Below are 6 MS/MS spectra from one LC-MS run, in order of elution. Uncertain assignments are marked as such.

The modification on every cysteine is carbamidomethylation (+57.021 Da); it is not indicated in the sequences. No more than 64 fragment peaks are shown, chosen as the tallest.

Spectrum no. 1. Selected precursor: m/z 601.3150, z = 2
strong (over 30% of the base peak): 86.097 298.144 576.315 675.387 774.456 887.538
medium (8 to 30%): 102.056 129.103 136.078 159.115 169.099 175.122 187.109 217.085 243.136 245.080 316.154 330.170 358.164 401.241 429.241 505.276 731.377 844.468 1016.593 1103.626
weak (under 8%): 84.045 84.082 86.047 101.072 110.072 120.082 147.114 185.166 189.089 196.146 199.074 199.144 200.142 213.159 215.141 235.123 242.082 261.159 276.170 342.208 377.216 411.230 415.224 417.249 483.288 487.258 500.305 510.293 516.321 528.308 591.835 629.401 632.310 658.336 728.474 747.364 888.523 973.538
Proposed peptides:
1) DEILVNAADNK: moderate
Marked peaks:
86.097: L/I immonium
330.170: a3
217.085: a2
245.080: b2
129.103: y1-H2O
102.056: E immonium
731.377: y7
844.468: y8
358.164: b3
632.310: y6
84.082: K-NH3 immonium
261.159: y2
147.114: y1
84.045: E-H2O immonium

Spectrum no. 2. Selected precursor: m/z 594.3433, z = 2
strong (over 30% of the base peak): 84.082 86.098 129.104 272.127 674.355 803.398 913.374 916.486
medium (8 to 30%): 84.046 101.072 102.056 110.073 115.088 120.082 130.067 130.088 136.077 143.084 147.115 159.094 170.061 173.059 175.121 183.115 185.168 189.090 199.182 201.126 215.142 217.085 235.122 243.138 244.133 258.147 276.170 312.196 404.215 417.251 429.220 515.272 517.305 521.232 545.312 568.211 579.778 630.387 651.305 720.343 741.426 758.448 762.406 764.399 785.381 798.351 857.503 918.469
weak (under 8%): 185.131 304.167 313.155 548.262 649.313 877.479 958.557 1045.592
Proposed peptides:
1) AASTVQILGAEK: very strong
Molecular formula: C51H90N14O18
Mass error: +13.7 ppm
Cleavages seen: 8 of 11
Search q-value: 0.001
Protein's organism: Homo sapiens
Marked peaks:
129.104: y1-H2O
86.098: L/I immonium
84.082: K-NH3 immonium
147.115: y1
758.448: y7
143.084: b2
115.088: a2
404.215: y4
84.046: E-H2O immonium
857.503: y8
130.088: y1-NH3
517.305: y5
630.387: y6
102.056: E immonium
101.072: Q immonium
741.426: y7-NH3
258.147: y2-H2O
313.155: b4-H2O
1045.592: y10
958.557: y9

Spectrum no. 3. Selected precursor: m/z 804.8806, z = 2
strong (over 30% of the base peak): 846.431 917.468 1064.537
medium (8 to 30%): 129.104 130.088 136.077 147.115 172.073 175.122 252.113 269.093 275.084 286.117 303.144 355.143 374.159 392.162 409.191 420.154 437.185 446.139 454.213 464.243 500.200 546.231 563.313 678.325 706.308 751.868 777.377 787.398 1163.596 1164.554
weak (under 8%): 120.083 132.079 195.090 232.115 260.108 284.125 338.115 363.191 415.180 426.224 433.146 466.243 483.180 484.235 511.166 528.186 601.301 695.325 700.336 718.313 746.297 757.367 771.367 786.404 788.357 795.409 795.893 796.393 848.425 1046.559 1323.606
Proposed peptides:
1) GNNCVFAPADVTSEK: very strong
Molecular formula: C67H105N19O25S
Mass error: +13.5 ppm
Cleavages seen: 11 of 14
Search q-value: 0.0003
Protein's organism: Homo sapiens
Marked peaks:
846.431: y8
1064.537: y10
917.468: y9
1163.596: y11
464.243: y4
129.104: y1-H2O
286.117: b3
147.115: y1
563.313: y5
678.325: y6
446.139: b4
275.084: int. NC
269.093: b3-NH3
172.073: b2
130.088: y1-NH3
120.083: F immonium
1323.606: y12
528.186: b5-NH3
284.125: int. PAD
363.191: y3
260.108: int. CV
232.115: int. CV-CO
746.297: b7-NH3

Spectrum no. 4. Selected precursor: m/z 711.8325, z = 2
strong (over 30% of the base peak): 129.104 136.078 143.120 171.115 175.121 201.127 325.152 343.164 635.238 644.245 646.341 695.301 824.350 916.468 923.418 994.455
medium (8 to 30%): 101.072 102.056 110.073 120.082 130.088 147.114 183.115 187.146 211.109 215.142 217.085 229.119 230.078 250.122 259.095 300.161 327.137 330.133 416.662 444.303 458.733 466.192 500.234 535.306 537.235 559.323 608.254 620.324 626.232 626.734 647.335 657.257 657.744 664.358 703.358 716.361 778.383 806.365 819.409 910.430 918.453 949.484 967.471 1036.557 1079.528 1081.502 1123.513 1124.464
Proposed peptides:
1) GLEEAVESACAMR: very strong
Molecular formula: C56H95N17O22S2
Mass error: +15.8 ppm
Cleavages seen: 8 of 12
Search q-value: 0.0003
Protein's organism: Homo sapiens
Marked peaks:
824.350: y7
923.418: y8
175.121: y1
171.115: b2
143.120: a2
695.301: y6
994.455: y9
102.056: E immonium
1123.513: y10
300.161: b3
330.133: int. EEA
500.234: b5
537.235: y4

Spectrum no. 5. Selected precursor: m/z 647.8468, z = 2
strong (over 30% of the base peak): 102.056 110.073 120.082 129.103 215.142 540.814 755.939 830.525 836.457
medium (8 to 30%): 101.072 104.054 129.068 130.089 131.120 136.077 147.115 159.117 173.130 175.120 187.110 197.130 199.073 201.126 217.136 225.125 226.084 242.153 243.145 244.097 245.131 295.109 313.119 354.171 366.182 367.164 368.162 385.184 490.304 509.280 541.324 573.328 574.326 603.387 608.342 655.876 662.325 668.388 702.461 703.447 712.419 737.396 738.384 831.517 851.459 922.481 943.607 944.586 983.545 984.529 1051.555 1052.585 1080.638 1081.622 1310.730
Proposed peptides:
1) VDPFVEVSFAGK: strong
Molecular formula: C61H91N13O18
Mass error: +14.3 ppm
Cleavages seen: 6 of 11
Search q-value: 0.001
Marked peaks:
120.082: F immonium
129.103: y1-H2O
102.056: E immonium
836.457: y8
147.115: y1
737.396: y7
187.110: a2
983.545: y9
130.089: y1-NH3
608.342: y6
509.280: y5

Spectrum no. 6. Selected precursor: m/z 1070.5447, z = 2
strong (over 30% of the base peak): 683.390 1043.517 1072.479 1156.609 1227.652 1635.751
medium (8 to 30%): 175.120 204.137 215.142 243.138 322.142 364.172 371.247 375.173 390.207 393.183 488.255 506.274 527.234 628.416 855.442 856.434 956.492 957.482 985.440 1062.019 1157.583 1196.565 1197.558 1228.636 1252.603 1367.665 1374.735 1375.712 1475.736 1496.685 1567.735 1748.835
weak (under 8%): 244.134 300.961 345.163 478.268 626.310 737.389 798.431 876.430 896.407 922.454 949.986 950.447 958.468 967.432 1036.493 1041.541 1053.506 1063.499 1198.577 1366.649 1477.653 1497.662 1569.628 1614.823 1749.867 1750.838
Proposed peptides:
1) ELFIAAEGIHTGQFVYCGK: moderate
Marked peaks:
390.207: b3
527.234: y4
243.138: b2
1062.019: prec-NH3^2
364.172: y3
1196.565: y10
215.142: a2
204.137: y2
798.431: b15-H2O^2
626.310: y5

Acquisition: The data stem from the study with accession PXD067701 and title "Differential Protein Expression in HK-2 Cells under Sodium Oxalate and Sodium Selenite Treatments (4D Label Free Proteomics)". The sample was taken from Homo sapiens. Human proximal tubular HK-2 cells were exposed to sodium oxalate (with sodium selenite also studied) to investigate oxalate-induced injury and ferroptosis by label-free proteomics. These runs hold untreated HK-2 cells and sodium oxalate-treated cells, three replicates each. Recorded for this sample: strain: HK-2; material: cells; treatment: sodium oxalate. Protease for the digest: trypsin. Mass spectrometer Q Exactive, fragmentation HCD.